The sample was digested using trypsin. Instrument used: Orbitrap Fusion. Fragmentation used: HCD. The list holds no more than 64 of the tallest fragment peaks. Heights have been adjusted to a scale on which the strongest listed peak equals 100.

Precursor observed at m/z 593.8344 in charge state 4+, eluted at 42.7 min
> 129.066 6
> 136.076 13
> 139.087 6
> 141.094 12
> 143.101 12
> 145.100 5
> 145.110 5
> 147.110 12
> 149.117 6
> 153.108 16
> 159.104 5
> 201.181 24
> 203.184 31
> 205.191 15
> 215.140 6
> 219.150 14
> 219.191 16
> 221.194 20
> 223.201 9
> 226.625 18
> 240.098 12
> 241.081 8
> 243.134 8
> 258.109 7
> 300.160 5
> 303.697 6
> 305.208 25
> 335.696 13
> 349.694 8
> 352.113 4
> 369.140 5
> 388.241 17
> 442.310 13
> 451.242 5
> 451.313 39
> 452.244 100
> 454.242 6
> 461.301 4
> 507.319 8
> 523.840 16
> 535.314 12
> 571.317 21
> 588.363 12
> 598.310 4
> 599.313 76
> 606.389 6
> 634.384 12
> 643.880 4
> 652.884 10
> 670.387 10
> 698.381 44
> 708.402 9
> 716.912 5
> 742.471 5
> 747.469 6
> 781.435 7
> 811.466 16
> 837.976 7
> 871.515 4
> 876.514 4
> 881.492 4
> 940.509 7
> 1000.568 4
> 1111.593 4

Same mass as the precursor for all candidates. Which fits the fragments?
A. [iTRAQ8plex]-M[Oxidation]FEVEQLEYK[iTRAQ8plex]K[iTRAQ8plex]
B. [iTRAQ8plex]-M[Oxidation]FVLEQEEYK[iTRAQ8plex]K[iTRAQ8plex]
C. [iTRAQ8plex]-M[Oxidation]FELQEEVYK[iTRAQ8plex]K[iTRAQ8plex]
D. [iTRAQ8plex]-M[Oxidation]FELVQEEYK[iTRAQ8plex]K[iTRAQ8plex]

Choice B, [iTRAQ8plex]-M[Oxidation]FVLEQEEYK[iTRAQ8plex]K[iTRAQ8plex].

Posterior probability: 99%
Fragment matches: 136.076 immonium Y, 215.140 int LE-CO, 240.098 int EQ-H2O, 243.134 int LE, 258.109 int EQ, 442.310 y2++, 451.313 y1, 452.244 b1, 523.840 y3++, 535.314 b2-CH4SO, 571.317 a2, 588.363 y4++, 599.313 b2, 634.384 b3-CH4SO, 643.880 y5-H2O++, 652.884 y5++, 670.387 a3, 698.381 b3, 708.402 y6-NH3++, 716.912 y6++, 747.469 b4-CH4SO, 781.435 y7++, 811.466 b4, 837.976 y8++, 876.514 b5-CH4SO, 940.509 b5